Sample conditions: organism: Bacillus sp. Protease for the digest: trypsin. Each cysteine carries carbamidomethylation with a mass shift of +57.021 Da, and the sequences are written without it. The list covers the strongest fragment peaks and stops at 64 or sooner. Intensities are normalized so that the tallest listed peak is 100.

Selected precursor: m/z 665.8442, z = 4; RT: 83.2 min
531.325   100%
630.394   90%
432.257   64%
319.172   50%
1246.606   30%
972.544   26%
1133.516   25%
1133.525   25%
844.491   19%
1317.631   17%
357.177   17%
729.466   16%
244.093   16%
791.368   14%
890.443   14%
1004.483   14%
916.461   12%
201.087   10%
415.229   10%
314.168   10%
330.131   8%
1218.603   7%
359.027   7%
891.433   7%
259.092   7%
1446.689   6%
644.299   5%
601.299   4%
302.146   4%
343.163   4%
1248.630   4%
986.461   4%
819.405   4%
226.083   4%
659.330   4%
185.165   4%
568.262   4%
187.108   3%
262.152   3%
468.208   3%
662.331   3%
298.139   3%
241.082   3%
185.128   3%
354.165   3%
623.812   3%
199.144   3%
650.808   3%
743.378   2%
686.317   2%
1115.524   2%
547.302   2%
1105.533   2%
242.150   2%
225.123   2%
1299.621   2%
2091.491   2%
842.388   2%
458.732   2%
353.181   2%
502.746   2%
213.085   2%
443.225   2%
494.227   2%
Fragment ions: y2 (262.152), y3 (319.172), y4 (432.257), y5 (531.325), y6 (630.394), y7 (729.466), y8 (844.491), y10 (972.544), b5 (547.302), b6 (662.331), b7 (791.368), b8 (890.443), b9 (1004.483), b9++ (502.746), b10 (1133.525), b11 (1246.606), b11++ (623.812), b12 (1317.631), b12++ (659.330), b13 (1446.689), y3-NH3 (302.146), y4-NH3 (415.229), y24-NH3++ (1248.630), b9-H2O (986.461), b9-NH3++ (494.227), b10-H2O (1115.524), b12-H2O (1299.621), b12-NH3++ (650.808), a10 (1105.533), int LA (185.128), int SV (187.108), int VV (199.144), int AE (201.087), int NE-H2O (226.083), int EE-H2O (241.082), int LGA (242.150), int NE (244.093), int EE (259.092), int AEE (330.131), int EVN (343.163), int NEL (357.177)
Top hit: FGSVRDEVNELAEELGADVVVIGSR
Match confidence: 0.99
Modified residues: none | Mass error: +0.9 ppm | Matched intensity: 84% | Bond coverage: 17 of 24 | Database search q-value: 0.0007 | Measured neutral mass: 2659.348 Da | Order not fixed by the main ion series: F1-R5, E14-L15, G16-A17, S24-R25